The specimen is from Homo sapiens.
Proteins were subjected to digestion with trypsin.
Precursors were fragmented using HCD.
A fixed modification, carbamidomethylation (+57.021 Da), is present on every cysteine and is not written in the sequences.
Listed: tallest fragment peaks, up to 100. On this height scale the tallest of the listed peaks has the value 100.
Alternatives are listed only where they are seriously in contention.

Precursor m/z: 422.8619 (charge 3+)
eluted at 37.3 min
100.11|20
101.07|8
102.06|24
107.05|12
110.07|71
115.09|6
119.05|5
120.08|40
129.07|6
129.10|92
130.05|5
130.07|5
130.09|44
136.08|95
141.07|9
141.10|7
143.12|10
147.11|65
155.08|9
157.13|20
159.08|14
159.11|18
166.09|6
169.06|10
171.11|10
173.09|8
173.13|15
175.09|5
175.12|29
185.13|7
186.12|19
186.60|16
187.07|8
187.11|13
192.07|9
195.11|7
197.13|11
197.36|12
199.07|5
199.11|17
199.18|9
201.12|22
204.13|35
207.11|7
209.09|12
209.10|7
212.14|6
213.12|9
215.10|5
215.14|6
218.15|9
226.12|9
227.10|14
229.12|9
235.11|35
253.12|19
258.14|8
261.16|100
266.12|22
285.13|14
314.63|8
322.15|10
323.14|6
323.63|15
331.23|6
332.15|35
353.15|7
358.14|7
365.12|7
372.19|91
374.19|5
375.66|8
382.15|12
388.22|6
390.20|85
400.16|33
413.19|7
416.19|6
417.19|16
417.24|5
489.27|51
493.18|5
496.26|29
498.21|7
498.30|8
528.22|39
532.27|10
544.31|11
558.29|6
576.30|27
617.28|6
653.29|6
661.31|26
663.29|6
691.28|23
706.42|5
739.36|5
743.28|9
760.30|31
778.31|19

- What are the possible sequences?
  N[Deamidated]FHQYSVEGGK [0.95]

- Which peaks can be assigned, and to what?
  261.16 = y(3), 136.08 = Imm-Y, 129.10 = y(1)-H2O, 372.19 = y(4)-H2O, 390.20 = y(4), 110.07 = Imm-H, 147.11 = y(1), 489.27 = y(5), 130.09 = y(1)-NH3, 120.08 = Imm-F, 528.22 = b(4), 204.13 = y(2), 235.11 = a(2), 400.16 = b(3), 760.30 = b(6)-H2O, 576.30 = y(6), 102.06 = Imm-E, 691.28 = b(5), 266.12 = internal HQ, 201.12 = internal VE-CO, 778.31 = b(6), 186.12 = y(2)-H2O, 186.60 = y(4)-H2O++, 417.19 = parent-NH3+++, 285.13 = internal FH, 159.08 = internal EG-CO, 187.11 = y(2)-NH3, 382.15 = b(3)-H2O, 169.06 = internal EG-H2O, 229.12 = internal VE, 101.07 = Imm-Q, 187.07 = internal EG, 413.19 = internal FHQ, 558.29 = y(6)-H2O, 663.29 = a(5), 739.36 = y(7)

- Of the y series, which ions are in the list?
  y1, y2, y3, y4, y5, y6 and y7.

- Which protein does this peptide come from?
  Protein S100-A14 (S100A14, Q9HCY8), residues 28 to 38.

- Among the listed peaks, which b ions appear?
  b3, b4, b5 and b6.